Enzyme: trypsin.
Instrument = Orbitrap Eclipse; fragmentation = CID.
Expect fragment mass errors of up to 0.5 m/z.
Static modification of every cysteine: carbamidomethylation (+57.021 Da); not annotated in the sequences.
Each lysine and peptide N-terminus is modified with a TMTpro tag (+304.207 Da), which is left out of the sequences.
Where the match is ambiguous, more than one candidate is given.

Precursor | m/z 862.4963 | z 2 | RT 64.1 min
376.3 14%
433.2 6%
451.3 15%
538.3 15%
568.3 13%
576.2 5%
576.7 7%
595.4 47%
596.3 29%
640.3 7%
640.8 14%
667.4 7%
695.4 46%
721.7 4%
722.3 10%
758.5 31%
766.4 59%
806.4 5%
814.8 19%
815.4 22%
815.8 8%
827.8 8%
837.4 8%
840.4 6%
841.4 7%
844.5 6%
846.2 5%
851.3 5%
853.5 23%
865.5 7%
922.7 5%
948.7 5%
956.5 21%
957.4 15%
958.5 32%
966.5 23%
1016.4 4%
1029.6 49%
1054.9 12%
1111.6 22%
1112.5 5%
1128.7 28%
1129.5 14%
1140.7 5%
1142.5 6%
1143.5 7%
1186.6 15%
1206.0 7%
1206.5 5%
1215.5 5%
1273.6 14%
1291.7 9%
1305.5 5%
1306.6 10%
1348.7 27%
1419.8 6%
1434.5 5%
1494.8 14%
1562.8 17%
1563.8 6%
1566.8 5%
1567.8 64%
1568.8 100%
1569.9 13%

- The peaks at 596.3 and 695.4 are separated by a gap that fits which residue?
  The separation is 99.1, consistent with valine (V) at residue mass 99.1.

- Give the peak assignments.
  451.3 (y1 +K); 538.3 (y2 +S); 595.4 (y3 +G); 758.5 (y4 +Y); 958.5 (y6 +VT); 1029.6 (y7 +A); 1128.7 (y8 +V); 1291.7 (y9 +Y); 1348.7 (y10 +G); 376.3 (b1 +A); 596.3 (b3 +GY); 695.4 (b4 +V); 766.4 (b5 +A); 865.5 (b6 +V); 966.5 (b7 +T); 1186.6 (b9 +YG); 1273.6 (b10 +S); 841.4 (y5-H2O); 948.7 (b7-H2O); 568.3 (a3); 667.4 (a4); 837.4 (a6); 1111.6 (b8-H2O or y8-NH3); 853.5 (prec-H2O^2)

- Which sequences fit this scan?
  - AGYVAVTYGSK (99%)

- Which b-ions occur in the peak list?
  b1, b3, b4, b5, b6, b7, b9 and b10.